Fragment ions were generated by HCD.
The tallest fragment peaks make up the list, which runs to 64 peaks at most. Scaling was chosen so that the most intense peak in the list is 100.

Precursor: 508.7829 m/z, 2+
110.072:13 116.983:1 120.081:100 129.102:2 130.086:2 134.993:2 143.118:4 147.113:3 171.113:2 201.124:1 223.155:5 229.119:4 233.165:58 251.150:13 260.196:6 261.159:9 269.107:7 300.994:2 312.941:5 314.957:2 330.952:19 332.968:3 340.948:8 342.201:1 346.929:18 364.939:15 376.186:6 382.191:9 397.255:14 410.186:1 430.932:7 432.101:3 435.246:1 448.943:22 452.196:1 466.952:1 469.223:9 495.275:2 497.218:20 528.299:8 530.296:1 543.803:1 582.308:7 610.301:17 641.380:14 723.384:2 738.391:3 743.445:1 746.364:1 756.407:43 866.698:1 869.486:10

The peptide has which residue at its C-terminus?
K = lysine.

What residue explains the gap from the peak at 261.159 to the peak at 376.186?
Gap: 115.027 | Match: aspartate (D) | Residue mass: 115.027

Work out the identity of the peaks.
120.081 -> Imm-F; 233.165 -> a2; 756.407 -> y6; 497.218 -> int. DLMH; 397.255 -> y3; 641.380 -> y5; 251.150 -> int. HL; 110.072 -> Imm-H; 869.486 -> y7; 382.191 -> int. LMH; 261.159 -> b2; 528.299 -> y4; 269.107 -> int. MH; 376.186 -> b3; 260.196 -> y2; 223.155 -> int. HL-CO; 229.119 -> int. LD; 738.391 -> y6-H2O; 147.113 -> y1; 129.102 -> y1-H2O; 130.086 -> y1-NH3; 495.275 -> int. LMHL; 201.124 -> int. LD-CO; 435.246 -> y7²⁺; 342.201 -> int. LDL

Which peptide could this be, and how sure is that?
FLDLMHLK, 99%

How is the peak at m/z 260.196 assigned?
You are looking at y2 at m/z 260.196, which corresponds to the last 2 residues (LK), charge 1+.

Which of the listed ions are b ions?
b2 and b3.